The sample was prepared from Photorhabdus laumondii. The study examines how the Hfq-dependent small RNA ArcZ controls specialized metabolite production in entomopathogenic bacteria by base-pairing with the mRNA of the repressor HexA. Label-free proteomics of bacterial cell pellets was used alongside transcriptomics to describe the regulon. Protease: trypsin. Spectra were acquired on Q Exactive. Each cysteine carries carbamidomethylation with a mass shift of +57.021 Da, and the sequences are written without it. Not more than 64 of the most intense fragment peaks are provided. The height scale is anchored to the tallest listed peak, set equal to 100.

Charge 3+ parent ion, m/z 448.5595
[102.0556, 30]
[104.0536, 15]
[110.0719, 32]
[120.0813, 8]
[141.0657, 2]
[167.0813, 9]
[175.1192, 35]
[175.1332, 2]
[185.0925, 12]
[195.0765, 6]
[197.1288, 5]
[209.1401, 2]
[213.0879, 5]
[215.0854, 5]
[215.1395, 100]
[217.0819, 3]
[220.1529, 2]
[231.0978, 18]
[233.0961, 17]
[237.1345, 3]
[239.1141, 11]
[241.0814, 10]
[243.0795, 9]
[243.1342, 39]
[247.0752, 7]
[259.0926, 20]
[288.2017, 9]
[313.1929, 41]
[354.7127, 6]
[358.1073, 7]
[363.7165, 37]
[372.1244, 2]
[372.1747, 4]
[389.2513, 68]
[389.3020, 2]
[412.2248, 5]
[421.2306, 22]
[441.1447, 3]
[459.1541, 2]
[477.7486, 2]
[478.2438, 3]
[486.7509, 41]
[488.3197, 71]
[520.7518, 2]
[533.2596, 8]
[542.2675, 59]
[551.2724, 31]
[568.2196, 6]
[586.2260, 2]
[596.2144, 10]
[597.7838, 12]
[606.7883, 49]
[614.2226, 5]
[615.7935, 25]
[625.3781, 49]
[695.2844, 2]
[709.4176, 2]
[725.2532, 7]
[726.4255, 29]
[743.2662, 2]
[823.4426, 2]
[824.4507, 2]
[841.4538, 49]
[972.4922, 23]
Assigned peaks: 215.1395 is a2, 488.3197 is y4, 389.2513 is y3, 542.2675 is y9-18^2+, 841.4538 is y7, 625.3781 is y5, 606.7883 is y10-18^2+, 486.7509 is y8^2+, 313.1929 is y5^2+, 243.1342 is b2, 363.7165 is y6^2+, 175.1192 is y1, 110.0719 is immonium H, 551.2724 is y9^2+, 102.0556 is immonium E, 726.4255 is y6, 615.7935 is y10^2+, 972.4922 is y8, 421.2306 is y7^2+, 259.0926 is int(EE), 231.0978 is int(EE-28), 104.0536 is immonium M, 239.1141 is int(TH), 241.0814 is int(EE-18), 288.2017 is y2, 247.0752 is int(MD), 354.7127 is y6-18^2+, 412.2248 is y7-18^2+, 372.1747 is b3, 217.0819 is int(DT), 478.2438 is y8-18^2+ isotope, 237.1345 is int(HV), 477.7486 is y8-18^2+, 824.4507 is y7-18 isotope, 823.4426 is y7-18, 209.1401 is int(HV-28)
Potential peptides:
1. LEEMDTHVTLR: 99%
Modified residues: none
Elemental formula: C56H94N16O20S
Calculated mass: 1342.6551 Da
Mass error: +1.2 ppm
Share of listed intensity explained: 86%
Bond coverage: 10 of 10
Source protein: Antibiotic biosynthesis monooxygenase (GPY51_03270, A0A6L9JFV5)
Measured neutral mass: 1342.657 Da